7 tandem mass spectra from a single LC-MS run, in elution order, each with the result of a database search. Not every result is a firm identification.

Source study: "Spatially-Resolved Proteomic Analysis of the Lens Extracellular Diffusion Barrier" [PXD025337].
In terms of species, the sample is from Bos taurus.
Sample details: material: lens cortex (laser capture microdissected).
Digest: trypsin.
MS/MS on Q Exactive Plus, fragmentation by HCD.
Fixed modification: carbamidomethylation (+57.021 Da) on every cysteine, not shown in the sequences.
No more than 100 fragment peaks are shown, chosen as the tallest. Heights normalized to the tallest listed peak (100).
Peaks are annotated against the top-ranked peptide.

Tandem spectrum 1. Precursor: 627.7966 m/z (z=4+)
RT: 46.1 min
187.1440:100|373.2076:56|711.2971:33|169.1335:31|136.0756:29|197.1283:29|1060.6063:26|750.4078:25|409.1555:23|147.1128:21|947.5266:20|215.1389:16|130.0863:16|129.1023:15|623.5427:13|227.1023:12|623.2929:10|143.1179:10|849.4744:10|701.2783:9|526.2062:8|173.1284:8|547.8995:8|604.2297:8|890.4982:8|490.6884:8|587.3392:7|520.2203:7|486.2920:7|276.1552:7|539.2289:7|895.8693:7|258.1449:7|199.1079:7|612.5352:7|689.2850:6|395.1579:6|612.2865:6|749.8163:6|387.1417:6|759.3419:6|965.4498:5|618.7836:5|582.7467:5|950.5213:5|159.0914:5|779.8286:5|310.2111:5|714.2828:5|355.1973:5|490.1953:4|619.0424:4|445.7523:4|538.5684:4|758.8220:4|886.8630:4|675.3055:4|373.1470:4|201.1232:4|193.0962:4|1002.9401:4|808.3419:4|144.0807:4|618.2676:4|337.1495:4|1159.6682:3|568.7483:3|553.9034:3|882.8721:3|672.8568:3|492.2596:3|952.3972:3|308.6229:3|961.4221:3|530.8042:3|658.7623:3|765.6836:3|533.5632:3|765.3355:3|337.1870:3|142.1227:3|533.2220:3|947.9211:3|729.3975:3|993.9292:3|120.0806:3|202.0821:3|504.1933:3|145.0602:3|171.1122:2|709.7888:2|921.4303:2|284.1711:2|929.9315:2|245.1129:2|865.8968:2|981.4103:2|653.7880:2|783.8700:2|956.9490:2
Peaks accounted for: 129.1023 [y1-H2O], 130.0863 [y1-NH3], 136.0756 [imm Y], 145.0602 [internal SG], 147.1128 [y1], 173.1284 [internal IS-CO], 187.1440 [a2], 197.1283 [b2-H2O], 199.1079 [internal PE-CO], 201.1232 [internal IS], 202.0821 [internal SGG], 215.1389 [b2], 227.1023 [internal PE], 258.1449 [y2-H2O], 276.1552 [y2], 355.1973 [y3-H2O], 373.2076 [y3], 486.2920 [y4], 587.3392 [y5], 623.2929 [precursor-H2O++++], 623.5427 [precursor-NH3++++], 750.4078 [y6], 779.8286 [b15++], 849.4744 [y7], 929.9315 [y16++], 950.5213 [y8], 961.4221 [b18++], 965.4498 [y17++], 1002.9401 [b19-H2O++]
Candidates: {"TISGGYAEYALAADHTVYTLPEK, carrying a calcium ion in place of two protons (+37.947 Da) at an undetermined site": 0.90}
Source protein: Zeta-crystallin (CRYZ, O97764)
Position in protein: 98-120

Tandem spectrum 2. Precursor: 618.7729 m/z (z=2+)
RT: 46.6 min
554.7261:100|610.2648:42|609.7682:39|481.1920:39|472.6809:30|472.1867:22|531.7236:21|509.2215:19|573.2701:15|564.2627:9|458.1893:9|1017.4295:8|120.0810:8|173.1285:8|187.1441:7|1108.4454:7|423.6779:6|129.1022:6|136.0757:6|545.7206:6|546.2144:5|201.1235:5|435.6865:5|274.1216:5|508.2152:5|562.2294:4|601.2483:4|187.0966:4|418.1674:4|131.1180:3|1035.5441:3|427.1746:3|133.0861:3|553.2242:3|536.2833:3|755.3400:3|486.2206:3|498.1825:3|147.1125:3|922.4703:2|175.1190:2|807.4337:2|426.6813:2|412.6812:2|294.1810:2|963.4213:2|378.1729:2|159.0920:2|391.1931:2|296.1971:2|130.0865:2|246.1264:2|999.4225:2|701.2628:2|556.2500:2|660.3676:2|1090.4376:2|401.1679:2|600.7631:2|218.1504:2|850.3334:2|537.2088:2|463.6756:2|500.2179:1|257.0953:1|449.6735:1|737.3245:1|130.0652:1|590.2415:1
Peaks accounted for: 120.0810 [imm F], 129.1022 [y1-H2O], 130.0865 [y1-NH3], 147.1125 [y1], 246.1264 [a2], 274.1216 [b2], 294.1810 [y2], 391.1931 [y3-NH3], 536.2833 [y5], 553.2242 [y9-H2O++], 562.2294 [y9++], 609.7682 [precursor-H2O++], 610.2648 [precursor-NH3++], 701.2628 [b5], 850.3334 [y7], 963.4213 [y8], 1090.4376 [b9]
Candidates: {"LCLFEGANFK and a calcium ion in place of two protons (+37.947 Da), position not fixed by the fragments": 0.70}

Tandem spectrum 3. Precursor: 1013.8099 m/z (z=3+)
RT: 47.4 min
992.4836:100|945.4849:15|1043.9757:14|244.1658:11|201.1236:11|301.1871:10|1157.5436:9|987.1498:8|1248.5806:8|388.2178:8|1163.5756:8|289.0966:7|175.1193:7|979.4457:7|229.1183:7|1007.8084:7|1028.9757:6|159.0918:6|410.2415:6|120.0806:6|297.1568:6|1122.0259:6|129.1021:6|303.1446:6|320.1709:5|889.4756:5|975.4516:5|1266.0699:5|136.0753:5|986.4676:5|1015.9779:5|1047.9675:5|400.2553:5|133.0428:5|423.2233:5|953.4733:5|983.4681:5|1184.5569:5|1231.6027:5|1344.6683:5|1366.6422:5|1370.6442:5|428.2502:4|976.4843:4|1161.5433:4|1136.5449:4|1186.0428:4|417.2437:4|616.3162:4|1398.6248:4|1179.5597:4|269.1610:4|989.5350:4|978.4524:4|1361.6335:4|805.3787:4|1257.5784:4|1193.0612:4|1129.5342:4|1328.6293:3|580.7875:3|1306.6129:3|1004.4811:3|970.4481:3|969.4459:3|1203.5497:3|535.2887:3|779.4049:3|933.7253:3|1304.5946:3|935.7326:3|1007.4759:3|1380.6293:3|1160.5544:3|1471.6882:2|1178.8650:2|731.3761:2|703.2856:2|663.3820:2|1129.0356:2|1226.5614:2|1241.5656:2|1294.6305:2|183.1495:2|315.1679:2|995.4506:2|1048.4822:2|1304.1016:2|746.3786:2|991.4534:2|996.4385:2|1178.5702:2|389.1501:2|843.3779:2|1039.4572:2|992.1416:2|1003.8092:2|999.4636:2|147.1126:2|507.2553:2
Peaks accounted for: 120.0806 [imm F], 129.1021 [y1-H2O], 133.0428 [imm C(cam)], 136.0753 [imm Y], 147.1126 [y1], 244.1658 [y2], 301.1871 [y3], 303.1446 [b2-NH3], 320.1709 [b2], 388.2178 [y4], 535.2887 [y5], 580.7875 [b10++], 616.3162 [b11++], 731.3761 [b6], 889.4756 [y9-CH4SO], 945.4849 [b8], 953.4733 [y9], 975.4516 [y19-NH3++], 1007.8084 [precursor-H2O+++], 1015.9779 [y20-CH4SO++], 1039.4572 [y20-NH3++], 1043.9757 [b19++], 1047.9675 [y20++], 1160.5544 [b10], 1161.5433 [y11], 1184.5569 [y12-CH4SO], 1203.5497 [y23-NH3++], 1231.6027 [b11], 1304.1016 [y25++], 1304.5946 [y25++ M+1], 1344.6683 [b12], 1361.6335 [y13], 1398.6248 [b26++]
Candidates: {"YRLPSNVDQSALSCSLSADGM(+15.99)LTFSGPK plus a sodium ion in place of a proton (+21.982 Da), site not determined": 0.90}
Source protein: Alpha-crystallin A chain (CRYAA, P02470)
Position in protein: 118-145

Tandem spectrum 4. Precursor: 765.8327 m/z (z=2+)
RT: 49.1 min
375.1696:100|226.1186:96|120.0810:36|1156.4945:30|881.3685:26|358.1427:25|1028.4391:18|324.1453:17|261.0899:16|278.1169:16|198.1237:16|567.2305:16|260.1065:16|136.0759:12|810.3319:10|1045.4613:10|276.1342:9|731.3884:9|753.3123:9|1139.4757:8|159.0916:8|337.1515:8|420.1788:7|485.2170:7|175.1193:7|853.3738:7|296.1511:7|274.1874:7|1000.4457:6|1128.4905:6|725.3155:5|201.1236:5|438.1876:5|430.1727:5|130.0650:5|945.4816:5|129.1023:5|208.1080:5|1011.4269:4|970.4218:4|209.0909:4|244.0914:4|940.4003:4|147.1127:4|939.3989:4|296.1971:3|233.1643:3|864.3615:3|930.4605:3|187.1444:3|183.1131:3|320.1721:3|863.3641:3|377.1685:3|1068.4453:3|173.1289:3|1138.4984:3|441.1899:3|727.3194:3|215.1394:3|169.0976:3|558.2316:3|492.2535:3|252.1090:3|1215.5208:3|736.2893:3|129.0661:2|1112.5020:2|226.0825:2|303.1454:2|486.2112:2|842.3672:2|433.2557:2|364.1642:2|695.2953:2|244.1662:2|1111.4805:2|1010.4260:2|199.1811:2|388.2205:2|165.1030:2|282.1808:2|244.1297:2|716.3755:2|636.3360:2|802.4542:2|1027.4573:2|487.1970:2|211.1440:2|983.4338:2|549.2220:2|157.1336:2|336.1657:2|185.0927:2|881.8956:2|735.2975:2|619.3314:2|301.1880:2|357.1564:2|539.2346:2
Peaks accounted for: 120.0810 [imm F], 129.0661 [internal GA], 159.0916 [imm W], 198.1237 [internal QP-CO], 226.0825 [internal NE-H2O], 226.1186 [internal QP], 244.0914 [internal NE], 260.1065 [y2-H2O], 261.0899 [y2-NH3], 276.1342 [internal FQ], 278.1169 [y2], 296.1511 [a2], 324.1453 [b2], 357.1564 [y3-H2O], 358.1427 [y3-NH3], 375.1696 [y3], 420.1788 [b3-H2O], 430.1727 [internal WNE], 438.1876 [b3], 441.1899 [b7++], 485.2170 [y4-H2O], 487.1970 [internal NEWG], 539.2346 [a4], 549.2220 [b4-H2O], 567.2305 [b4], 725.3155 [a5], 735.2975 [b5-H2O], 736.2893 [b5-NH3], 753.3123 [b5], 810.3319 [b6], 853.3738 [a7], 863.3641 [b7-H2O], 864.3615 [b7-H2O M+1], 881.3685 [b7], 1000.4457 [a8], 1010.4260 [b8-H2O], 1028.4391 [b8], 1139.4757 [b9-NH3], 1156.4945 [b9]
Candidates: {"HWNEWGAFQPQM": 0.99}
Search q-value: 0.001
Source protein: Beta-crystallin B1 (CRYBB1, P07318)
Position in protein: 216-227

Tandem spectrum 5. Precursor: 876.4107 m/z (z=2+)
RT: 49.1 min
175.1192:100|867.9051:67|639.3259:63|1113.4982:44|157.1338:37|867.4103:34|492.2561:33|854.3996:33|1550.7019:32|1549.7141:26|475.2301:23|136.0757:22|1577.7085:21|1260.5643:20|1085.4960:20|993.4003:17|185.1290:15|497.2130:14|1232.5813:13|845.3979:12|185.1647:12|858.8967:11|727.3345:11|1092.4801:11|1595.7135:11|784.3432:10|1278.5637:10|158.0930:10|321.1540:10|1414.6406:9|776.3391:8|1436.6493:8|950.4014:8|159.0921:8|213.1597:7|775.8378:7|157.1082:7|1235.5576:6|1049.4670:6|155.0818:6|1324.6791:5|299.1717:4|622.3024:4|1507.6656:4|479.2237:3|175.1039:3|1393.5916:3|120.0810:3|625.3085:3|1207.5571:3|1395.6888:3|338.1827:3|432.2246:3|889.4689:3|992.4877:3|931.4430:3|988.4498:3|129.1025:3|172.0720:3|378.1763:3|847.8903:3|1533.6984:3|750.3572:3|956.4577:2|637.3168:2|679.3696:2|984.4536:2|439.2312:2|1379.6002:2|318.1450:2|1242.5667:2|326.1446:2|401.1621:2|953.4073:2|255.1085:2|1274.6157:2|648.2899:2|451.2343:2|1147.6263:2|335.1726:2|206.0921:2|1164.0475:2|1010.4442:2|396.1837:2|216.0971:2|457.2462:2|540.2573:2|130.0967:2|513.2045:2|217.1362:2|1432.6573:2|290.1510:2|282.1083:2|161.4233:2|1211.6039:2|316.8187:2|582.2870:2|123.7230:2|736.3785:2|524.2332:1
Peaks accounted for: 120.0810 [imm F], 136.0757 [imm Y], 155.0818 [internal PG], 157.1082 [y1-H2O], 157.1338 [a2], 158.0930 [y1-NH3], 159.0921 [imm W], 172.0720 [internal NG], 175.1192 [y1], 185.1290 [b2], 299.1717 [b3], 318.1450 [internal PGY], 321.1540 [y2-NH3], 338.1827 [y2], 378.1763 [y3-NH3], 439.2312 [b5-H2O], 457.2462 [b5], 475.2301 [y4-NH3], 492.2561 [y4], 497.2130 [y8-NH3++], 622.3024 [y5-NH3], 625.3085 [b6-H2O], 639.3259 [y5], 648.2899 [y10++], 727.3345 [y12++], 775.8378 [y13-NH3++], 776.3391 [y13-NH3++ M+1], 784.3432 [y13++], 867.4103 [precursor-H2O++], 867.9051 [precursor-NH3++], 953.4073 [y7], 993.4003 [y8-NH3], 1010.4442 [y8], 1092.4801 [y9-NH3], 1113.4982 [b10], 1242.5667 [b11-H2O], 1260.5643 [b11], 1278.5637 [y10-NH3], 1379.6002 [y11-NH3], 1414.6406 [b13], 1549.7141 [a14], 1577.7085 [b14]
Candidates: {"AINGTWVGYEFPGYR, carrying a sodium ion in place of a proton (+21.982 Da) at an undetermined site": 0.90}
Source protein: Beta-crystallin B3 (CRYBB3, P19141)
Position in protein: 153-167

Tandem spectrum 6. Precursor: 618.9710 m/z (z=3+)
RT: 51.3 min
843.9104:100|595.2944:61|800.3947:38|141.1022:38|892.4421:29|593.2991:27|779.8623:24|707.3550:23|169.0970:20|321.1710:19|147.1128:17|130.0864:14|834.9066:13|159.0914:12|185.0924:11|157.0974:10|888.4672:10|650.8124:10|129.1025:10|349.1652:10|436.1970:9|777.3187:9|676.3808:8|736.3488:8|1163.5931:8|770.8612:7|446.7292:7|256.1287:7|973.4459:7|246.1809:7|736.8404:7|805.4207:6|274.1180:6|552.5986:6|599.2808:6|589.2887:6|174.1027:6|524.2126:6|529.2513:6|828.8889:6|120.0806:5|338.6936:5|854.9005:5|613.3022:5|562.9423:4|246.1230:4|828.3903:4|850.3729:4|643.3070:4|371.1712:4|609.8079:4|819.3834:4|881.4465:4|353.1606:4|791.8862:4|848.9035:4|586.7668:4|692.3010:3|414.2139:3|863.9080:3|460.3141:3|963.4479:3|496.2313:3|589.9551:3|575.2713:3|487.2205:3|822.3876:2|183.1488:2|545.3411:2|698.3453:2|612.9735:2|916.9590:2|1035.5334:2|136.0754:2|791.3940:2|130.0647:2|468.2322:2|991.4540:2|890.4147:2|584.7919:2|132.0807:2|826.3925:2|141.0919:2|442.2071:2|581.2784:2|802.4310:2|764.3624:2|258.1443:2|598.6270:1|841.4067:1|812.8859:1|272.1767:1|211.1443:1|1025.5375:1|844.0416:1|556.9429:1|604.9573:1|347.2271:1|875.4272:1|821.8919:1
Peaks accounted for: 129.1025 [y1-H2O], 130.0864 [y1-NH3], 141.1022 [a2], 147.1128 [y1], 157.0974 [internal PS-CO], 159.0914 [imm W], 169.0970 [b2], 185.0924 [internal PS], 246.1230 [internal SW-CO], 256.1287 [b3], 258.1443 [y2-H2O], 274.1180 [internal SW], 338.6936 [y5++], 353.1606 [internal PSW-H2O], 371.1712 [internal PSW], 414.2139 [a4], 442.2071 [b4], 446.7292 [y7++], 524.2126 [internal SWID(+21.98)], 545.3411 [y4], 562.9423 [y14+++], 595.2944 [y15+++], 612.9735 [precursor-H2O+++], 613.3022 [precursor-NH3+++], 650.8124 [y11++], 676.3808 [y5], 692.3010 [b6], 698.3453 [y12-H2O++], 707.3550 [y12++], 791.3940 [y13-H2O++], 791.8862 [y13-NH3++], 800.3947 [y13++], 805.4207 [y6], 834.9066 [y14-H2O++], 843.9104 [y14++], 850.3729 [b8], 854.9005 [b15++], 875.4272 [y7-NH3], 963.4479 [b9]
Candidates: {"APSWIDTGLSEMRLEK + a sodium ion in place of a proton (+21.982 Da) (site open)": 0.90}
Source protein: Alpha-crystallin B chain (CRYAB, P02510)
Position in protein: 57-72

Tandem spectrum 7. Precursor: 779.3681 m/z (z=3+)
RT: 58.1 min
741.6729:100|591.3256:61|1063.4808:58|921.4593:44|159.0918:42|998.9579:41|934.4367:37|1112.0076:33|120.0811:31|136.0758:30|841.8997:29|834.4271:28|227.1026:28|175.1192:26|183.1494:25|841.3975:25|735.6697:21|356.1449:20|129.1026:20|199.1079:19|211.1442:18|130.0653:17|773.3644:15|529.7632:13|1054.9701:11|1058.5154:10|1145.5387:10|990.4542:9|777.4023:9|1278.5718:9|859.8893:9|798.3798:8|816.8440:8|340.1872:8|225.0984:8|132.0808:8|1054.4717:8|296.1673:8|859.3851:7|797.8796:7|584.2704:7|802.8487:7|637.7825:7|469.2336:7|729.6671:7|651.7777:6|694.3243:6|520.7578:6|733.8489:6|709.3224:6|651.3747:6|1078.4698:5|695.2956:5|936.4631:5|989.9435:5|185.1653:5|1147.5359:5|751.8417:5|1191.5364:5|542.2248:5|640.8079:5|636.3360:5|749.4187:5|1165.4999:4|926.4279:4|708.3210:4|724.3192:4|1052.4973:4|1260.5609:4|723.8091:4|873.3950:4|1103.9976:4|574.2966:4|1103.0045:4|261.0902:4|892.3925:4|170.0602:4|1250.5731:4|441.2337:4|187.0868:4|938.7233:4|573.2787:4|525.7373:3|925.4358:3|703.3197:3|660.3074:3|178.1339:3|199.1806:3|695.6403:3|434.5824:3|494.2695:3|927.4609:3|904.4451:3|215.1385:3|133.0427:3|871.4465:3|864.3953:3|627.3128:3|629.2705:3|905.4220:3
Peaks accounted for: nothing assigned
Candidates: not identified